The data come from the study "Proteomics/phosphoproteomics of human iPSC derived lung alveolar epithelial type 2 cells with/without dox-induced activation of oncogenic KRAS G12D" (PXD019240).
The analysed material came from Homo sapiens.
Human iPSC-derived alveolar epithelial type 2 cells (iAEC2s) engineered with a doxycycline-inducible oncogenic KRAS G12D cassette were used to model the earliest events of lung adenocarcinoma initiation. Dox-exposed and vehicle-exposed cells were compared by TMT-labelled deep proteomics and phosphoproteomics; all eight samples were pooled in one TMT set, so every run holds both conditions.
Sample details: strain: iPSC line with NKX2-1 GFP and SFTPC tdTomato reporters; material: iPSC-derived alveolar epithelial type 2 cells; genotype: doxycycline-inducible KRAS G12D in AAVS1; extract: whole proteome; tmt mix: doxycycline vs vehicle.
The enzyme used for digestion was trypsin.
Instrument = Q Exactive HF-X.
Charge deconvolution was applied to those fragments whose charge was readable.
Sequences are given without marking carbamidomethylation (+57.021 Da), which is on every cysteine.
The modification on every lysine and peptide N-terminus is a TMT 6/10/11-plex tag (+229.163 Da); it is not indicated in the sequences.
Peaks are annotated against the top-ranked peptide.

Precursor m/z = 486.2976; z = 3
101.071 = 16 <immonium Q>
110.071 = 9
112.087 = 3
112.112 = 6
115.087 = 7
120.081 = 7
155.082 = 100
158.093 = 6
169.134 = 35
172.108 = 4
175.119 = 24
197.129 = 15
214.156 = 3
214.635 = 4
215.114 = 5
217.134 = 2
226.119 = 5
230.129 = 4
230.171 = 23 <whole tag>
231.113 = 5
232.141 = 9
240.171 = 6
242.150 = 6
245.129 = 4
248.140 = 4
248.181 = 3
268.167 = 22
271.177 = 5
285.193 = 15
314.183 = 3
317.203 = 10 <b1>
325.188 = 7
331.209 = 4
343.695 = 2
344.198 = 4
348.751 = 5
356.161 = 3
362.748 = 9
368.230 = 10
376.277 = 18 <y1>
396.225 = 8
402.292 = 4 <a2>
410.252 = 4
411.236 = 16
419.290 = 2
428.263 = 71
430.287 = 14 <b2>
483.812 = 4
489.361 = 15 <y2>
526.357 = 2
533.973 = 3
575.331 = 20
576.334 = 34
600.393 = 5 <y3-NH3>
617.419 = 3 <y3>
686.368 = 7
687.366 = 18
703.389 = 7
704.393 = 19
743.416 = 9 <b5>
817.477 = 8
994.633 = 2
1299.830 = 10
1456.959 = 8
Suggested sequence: SLPTDPQLK
Confidence in the match: very likely
Not ruled out: none
Modifications: only the fixed ones
Molecular formula: C60[13C]8H115N13[15N]2O19
Calculated monoisotopic mass: 1455.8703 Da
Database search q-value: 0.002
Precursor neutral mass: 1455.871 Da
Residues whose order the peaks leave open: P3-D5